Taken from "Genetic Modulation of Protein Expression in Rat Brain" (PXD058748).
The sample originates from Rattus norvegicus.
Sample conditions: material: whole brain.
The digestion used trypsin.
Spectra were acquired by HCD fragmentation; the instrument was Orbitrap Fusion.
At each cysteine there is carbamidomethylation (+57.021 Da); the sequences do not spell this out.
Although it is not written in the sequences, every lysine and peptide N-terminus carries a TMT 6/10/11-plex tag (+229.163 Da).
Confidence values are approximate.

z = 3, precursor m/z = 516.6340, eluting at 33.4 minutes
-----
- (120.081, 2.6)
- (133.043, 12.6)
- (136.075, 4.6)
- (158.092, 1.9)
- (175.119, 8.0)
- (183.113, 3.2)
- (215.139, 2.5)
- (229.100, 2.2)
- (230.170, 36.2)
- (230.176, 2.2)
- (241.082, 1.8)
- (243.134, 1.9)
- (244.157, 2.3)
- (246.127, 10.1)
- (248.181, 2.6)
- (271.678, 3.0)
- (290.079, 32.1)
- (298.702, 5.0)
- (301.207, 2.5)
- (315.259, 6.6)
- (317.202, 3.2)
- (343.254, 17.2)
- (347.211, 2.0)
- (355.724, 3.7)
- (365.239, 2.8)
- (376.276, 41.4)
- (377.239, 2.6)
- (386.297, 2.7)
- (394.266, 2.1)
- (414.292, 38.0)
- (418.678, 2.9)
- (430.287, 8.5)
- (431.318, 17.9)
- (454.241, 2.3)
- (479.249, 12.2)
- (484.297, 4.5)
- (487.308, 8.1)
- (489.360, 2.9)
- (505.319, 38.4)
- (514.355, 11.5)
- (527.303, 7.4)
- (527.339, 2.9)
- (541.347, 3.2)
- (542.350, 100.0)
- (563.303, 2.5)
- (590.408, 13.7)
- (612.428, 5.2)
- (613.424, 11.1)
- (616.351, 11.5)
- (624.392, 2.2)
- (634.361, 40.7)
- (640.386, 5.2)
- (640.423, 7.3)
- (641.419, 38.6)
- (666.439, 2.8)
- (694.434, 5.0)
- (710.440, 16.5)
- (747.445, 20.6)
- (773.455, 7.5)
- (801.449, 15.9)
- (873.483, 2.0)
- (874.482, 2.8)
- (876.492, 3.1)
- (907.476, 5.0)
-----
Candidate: IAQVCLEEK (very high, 99%)
Calculated mass: 1546.8795 Da; Precursor error: +0.5 ppm; Cleavages seen: 8 of 8; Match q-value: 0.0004; Stretches of unproven order: none
Peak labels: 542.350 b3 | 376.276 y1 | 634.361 y3 | 641.419 b4 | 505.319 y2 | 414.292 b2 | 230.170 cleaved tag | 747.445 y4 | 343.254 b1 | 801.449 b5 | 133.043 immonium C(cam) | 616.351 y3-H2O | 514.355 a3 | 613.424 a4 | 487.308 y2-H2O | 773.455 a5 | 315.259 a1 | 907.476 y5 | 386.297 a2 | 215.139 LE-CO internal | 454.241 y5++ | 244.157 y2-H2O++ | 624.392 b4-NH3 | 243.134 LE internal